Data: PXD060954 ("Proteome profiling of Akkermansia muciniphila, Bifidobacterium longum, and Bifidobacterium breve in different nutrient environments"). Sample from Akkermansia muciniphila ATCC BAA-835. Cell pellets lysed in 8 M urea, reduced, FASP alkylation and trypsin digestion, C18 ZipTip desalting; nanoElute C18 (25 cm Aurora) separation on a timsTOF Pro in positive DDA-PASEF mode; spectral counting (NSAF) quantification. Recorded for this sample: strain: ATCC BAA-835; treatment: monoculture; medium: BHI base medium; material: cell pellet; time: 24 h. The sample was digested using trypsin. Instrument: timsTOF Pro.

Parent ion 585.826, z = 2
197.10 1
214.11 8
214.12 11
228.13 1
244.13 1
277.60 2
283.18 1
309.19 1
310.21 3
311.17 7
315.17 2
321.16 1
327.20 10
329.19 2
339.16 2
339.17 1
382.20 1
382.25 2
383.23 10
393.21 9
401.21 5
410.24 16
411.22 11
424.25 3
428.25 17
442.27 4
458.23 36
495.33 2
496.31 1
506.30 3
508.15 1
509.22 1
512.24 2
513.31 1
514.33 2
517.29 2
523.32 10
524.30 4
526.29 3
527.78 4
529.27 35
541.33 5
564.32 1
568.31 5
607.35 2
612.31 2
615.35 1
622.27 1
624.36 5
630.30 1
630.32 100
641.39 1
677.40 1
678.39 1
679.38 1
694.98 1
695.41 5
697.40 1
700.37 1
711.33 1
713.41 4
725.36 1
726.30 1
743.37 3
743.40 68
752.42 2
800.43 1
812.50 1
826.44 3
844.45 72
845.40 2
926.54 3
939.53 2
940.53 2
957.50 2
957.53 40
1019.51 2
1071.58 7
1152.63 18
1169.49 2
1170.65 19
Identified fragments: 401.21 [y3], 458.23 [y4], 529.27 [y5], 630.32 [y6], 743.40 [y7], 844.45 [y8], 957.53 [y9], 1071.58 [y10], 214.12 [b2], 327.20 [b3], 428.25 [b4], 541.33 [b5], 713.41 [b7], 512.24 [y5-NH3], 612.31 [y6-H2O], 826.44 [y8-H2O], 939.53 [y9-H2O], 309.19 [b3-H2O], 410.24 [b4-H2O], 411.22 [b4-NH3], 523.32 [b5-H2O], 524.30 [b5-NH3], 624.36 [b6-H2O], 695.41 [b7-H2O], 752.42 [b8-H2O], 1170.65 [prec], 228.13 [NL internal], 442.27 [NLTI internal], 940.53 [y9-H2O 13C]
Leading candidate: VNLTITAGPER [0.99]
PTMs: none
Elemental formula: C50H87N15O17
Cleavages seen: 8 of 10
Protein match: Uncharacterized protein (Amuc_1099, B2UR40)
Position in protein: 276-286
Taxon: Akkermansia muciniphila
Order taken from the database: P9-R11